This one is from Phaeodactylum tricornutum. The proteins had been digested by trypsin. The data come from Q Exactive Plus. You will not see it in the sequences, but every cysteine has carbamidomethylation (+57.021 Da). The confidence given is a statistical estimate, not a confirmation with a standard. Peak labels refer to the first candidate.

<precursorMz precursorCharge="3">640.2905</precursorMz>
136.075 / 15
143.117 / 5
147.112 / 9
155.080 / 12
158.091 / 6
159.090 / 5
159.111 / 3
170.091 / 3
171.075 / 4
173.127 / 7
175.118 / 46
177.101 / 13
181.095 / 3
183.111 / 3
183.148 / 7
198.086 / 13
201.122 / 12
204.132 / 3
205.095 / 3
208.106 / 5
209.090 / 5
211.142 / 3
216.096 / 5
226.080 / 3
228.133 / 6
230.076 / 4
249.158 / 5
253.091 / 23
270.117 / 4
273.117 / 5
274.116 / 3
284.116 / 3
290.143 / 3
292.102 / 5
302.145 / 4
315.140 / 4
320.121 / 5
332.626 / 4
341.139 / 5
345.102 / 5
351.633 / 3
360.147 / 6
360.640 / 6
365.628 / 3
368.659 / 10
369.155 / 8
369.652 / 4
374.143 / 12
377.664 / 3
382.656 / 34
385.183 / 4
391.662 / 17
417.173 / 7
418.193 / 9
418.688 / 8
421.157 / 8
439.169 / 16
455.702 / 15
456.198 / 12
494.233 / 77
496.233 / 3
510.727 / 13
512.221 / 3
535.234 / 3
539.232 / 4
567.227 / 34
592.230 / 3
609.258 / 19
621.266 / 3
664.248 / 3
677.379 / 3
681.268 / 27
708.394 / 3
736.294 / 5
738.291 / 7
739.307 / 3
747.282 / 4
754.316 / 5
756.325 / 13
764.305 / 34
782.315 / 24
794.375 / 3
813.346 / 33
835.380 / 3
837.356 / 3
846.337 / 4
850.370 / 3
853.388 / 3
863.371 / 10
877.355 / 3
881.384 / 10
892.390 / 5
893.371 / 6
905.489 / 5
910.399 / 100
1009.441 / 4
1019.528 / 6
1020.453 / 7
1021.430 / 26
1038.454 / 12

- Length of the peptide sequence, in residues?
  The peptide has 16 residues.

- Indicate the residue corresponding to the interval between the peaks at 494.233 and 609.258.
  The interval measures 115.025 and matches aspartate (D), residue mass 115.027.

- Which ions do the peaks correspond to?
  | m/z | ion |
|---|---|
| 175.118 | y1 +R |
| 290.143 | y2 +D |
| 494.233 | y4 +GF |
| 609.258 | y5 +D |
| 756.325 | y6 +F |
| 813.346 | y7 +G |
| 910.399 | y8 +P |
| 455.702 | y8^2 |
| 1038.454 | y9 +Q |
| 253.091 | b2 +HD |
| 439.169 | b3 +W |
| 567.227 | b4 +Q |
| 284.116 | b4^2 |
| 681.268 | b5 +N |
| 341.139 | b5^2 |
| 782.315 | b6 +T |
| 391.662 | b6^2 |
| 881.384 | b7 +V |
| 1009.441 | b8 +Q |
| 158.091 | y1-NH3 |
| 273.117 | y2-NH3 |
| 592.230 | y5-NH3 |
| 892.390 | y8-H2O |
| 893.371 | y8-NH3 |
| 1020.453 | y9-H2O |
| 1021.430 | y9-NH3 |
| 510.727 | y9-H2O^2 |
| 421.157 | b3-H2O |
| 664.248 | b5-NH3 |
| 332.626 | b5-NH3^2 |
| 764.305 | b6-H2O |
| 382.656 | b6-H2O^2 |
| 863.371 | b7-H2O |
| 539.232 | a4 |
| 754.316 | a6 |
| 853.388 | a7 |
| 155.080 | int PG |
| 173.127 | int TV-CO |
| 177.101 | int GF-CO |
| 183.111 | int TV-H2O |
| 198.086 | int NT-H2O |
| 201.122 | int TV |
| 205.095 | int GF |
| 216.096 | int NT |
| 228.133 | int VQ |
| 302.145 | int PGF |
| 320.121 | int GFD |
| 417.173 | int PGFD |
| 621.266 | int PGFDGF |
| 159.090 | imm W |

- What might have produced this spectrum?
  HDWQNTVQPGFDGFDR - 0.99

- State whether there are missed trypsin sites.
  Missed cleavages: none.

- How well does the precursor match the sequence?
  The error is +5.3 ppm relative to the theoretical m/z of 640.2871.

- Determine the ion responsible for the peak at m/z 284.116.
  m/z 284.116 is identified as b4^2, representing the first 4 residues (HDWQ), charge 2+.

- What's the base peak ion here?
  The peak at m/z 910.399 belongs to y8, i.e. the last 8 residues (PGFDGFDR), charge 1+.